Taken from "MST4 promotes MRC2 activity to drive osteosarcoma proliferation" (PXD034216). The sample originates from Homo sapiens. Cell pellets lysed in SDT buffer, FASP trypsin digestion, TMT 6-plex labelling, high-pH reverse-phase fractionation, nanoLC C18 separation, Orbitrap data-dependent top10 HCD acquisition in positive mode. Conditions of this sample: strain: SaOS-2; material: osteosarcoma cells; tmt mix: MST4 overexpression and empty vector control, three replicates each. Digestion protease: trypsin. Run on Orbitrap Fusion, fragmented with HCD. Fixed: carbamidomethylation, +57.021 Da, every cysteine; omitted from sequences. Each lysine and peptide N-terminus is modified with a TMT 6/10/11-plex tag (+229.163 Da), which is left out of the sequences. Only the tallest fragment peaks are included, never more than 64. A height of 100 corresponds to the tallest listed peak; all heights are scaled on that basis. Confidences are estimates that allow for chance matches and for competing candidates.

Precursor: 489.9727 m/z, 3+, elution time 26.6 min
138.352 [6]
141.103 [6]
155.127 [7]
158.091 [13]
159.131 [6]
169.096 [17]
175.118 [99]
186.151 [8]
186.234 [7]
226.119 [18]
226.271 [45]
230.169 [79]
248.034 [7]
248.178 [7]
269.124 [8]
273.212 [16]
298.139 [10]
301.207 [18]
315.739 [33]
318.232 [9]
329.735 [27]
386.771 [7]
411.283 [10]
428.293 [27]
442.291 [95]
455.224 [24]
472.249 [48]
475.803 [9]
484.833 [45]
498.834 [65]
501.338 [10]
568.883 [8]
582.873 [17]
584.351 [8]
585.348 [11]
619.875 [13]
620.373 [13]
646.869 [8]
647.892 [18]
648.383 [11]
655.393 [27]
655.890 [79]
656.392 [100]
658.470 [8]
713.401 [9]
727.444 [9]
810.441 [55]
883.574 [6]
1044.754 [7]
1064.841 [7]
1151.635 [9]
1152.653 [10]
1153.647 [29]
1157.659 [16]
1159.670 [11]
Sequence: AKPQIPAER
Posterior probability: 99%
Modifications: only the fixed ones | Elemental formula: C60[13C]8H116N16[15N]2O17 | Calculated monoisotopic mass: 1466.8975 Da | Explained intensity: 47% | Backbone bonds with an ion: 7 of 8 | From protein: Ubiquitin carboxyl-terminal hydrolase 8 (USP8, P40818) | Neutral mass: 1466.896 Da
Annotated peaks: y1-NH3 158.091; y1 175.118; intact tag 230.169; a1 273.212; internal-PAE 298.139; b1 301.207; b2^2 329.735; b4^2 442.291; y4-NH3 455.224; y4 472.249; b5^2 498.834; b7^2 582.873; y8^2 584.351; b2 658.470; y6 713.401; y7 810.441; b4 883.574